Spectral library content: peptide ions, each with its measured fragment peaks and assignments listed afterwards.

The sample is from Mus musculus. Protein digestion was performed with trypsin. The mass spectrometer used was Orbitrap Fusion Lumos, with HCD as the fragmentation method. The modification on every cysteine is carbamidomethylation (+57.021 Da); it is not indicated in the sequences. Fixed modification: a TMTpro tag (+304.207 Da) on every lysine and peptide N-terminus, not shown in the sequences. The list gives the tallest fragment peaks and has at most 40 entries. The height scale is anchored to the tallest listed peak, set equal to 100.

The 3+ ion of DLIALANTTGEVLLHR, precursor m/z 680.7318
120.081 8%
136.076 5%
158.964 7%
175.119 22% y1
178.256 13%
178.266 13%
294.181 7%
312.178 9% y2
359.227 12%
393.250 14%
415.770 6%
420.241 15% b1
425.262 10% y3
451.321 10%
506.334 8%
523.362 5%
524.346 7%
533.326 35% b2
538.346 13% y4
620.413 12%
637.415 13% y5
645.409 6%
646.410 47% b3
662.436 8%
663.419 28%
710.406 6%
716.447 6%
717.447 100% b4
766.456 7% y6
823.479 35% y7
830.532 29% b5
901.570 16% b6
924.528 33% y8
1015.612 6% b7
1025.573 19% y9
1121.609 5% y10-18
1122.594 8% y10-17
1139.620 23% y10
1193.631 8% y11-17
1210.658 13% y11
How sure: 0.99

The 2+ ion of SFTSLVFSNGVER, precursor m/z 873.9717
110.071 8%
120.081 13% Imm-F
136.076 9%
149.130 8%
149.140 11%
149.150 21%
149.160 10%
175.119 44% y1
178.256 10%
178.266 8%
230.171 21%
232.177 9%
305.215 20% intact tag
323.226 24%
364.252 8% a1
392.247 25% b1
451.321 21%
460.249 10% y4
508.342 14%
539.317 8% b2
592.325 11%
709.386 10% b4-18
727.393 14% b4
808.397 11% y7
840.478 20% b5
865.462 8% parent-17^2
907.464 8% y8
939.551 17% b6
1108.579 13%
1209.637 13%
1356.699 13%
1443.728 9%
1569.787 16%
1574.800 10%
1575.800 17%
1586.796 22%
1587.805 100%
1591.813 15%
1592.823 50%
1593.821 84%
How sure: 0.99

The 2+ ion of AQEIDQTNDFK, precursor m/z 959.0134
149.144 11%
149.152 12%
173.150 11%
178.167 7%
178.264 10%
230.170 63%
232.177 18%
258.109 7% int QE
305.215 63% intact tag
348.257 38% a1
376.252 93% b1
388.288 14%
451.320 65% y1
476.316 12% a2
504.311 52% b2
598.389 75% y2
605.359 30% a3
633.354 100% b3
713.415 18% y3
718.443 12% a4
746.439 30% b4
827.461 18% y4
861.465 60% b5
878.493 7%
928.508 16% y5
962.531 7%
989.524 18% b6
990.527 19% b6+i
1039.545 14% y6-17
1056.566 9% y6
1057.569 14%
1091.577 9%
1171.592 11% y7
1172.594 15% y7+i
1205.608 8%
1285.685 8%
1319.644 9% b9
1320.642 21%
1757.886 13%
1762.909 14%
How sure: 0.99

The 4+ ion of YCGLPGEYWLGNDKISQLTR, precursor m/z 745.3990
110.071 14%
136.076 18% Imm-Y
155.081 19% int PG
159.092 31% Imm-W
175.119 12% y1
178.255 19%
178.265 36%
197.128 11%
214.155 13%
230.171 12%
256.129 12%
284.124 49% int PGE
297.664 11%
305.214 12% intact tag
323.226 12%
388.287 13%
447.188 17% int PGEY
451.320 21%
468.279 17% b1
575.370 20% y7^2
604.341 17% y5
628.310 14% b2
685.330 100% b3
689.906 11% y9^2
695.415 15%
718.414 91% y10^2
727.727 11% y16^3
763.946 12%
770.419 46% a4
774.956 58% y11^2
798.415 100% b4
867.995 31% y12^2
949.529 28% y13^2
1014.048 11% y14^2
1042.558 16% y15^2
1081.532 16% b7
1082.548 11%
1091.085 32% y16^2
1244.596 14% b8
1280.705 10%
How sure: 0.99